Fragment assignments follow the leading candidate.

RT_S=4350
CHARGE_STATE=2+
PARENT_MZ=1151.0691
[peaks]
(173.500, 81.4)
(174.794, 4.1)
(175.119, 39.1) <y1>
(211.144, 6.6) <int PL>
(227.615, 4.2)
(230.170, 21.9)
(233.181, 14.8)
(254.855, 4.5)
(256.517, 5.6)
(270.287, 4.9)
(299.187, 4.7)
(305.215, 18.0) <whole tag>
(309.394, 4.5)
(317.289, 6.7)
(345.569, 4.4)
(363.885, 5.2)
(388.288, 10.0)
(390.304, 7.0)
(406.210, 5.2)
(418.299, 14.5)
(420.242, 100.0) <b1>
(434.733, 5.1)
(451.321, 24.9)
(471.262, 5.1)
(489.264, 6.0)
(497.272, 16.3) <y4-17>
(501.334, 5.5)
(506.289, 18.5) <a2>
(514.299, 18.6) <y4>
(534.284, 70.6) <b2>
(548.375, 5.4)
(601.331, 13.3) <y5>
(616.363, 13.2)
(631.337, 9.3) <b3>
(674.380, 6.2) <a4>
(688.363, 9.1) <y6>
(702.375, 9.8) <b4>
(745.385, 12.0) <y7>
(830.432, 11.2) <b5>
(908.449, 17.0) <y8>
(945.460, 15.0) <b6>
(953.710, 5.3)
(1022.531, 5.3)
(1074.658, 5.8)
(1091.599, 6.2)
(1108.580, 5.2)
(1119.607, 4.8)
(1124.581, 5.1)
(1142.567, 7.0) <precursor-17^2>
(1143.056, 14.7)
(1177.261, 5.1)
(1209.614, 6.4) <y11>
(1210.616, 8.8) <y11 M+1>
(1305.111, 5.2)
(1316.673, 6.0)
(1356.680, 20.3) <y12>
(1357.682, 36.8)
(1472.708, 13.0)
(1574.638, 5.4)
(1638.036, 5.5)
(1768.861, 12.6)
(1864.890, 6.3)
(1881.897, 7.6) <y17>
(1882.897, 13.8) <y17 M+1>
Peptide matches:
1) (tmtpro)-DNPAQDFSTLYGSSPLER	99%
Elemental formula: C94[13C]7H154N24[15N]2O35 | Theoretical neutral mass: 2300.1245 Da | Explained intensity: 52% | Cleavages seen: 13 of 17 | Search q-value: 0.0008 | Protein's organism: Rattus norvegicus | Measured neutral mass: 2300.124 Da

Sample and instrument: The sample was prepared from Rattus norvegicus. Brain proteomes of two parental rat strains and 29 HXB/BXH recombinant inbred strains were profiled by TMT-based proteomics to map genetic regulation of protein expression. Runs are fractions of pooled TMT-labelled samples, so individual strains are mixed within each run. Sample details: material: whole brain. The proteins were cleaved with trypsin. Peptides were fragmented with HCD and the spectra were recorded on Orbitrap Fusion.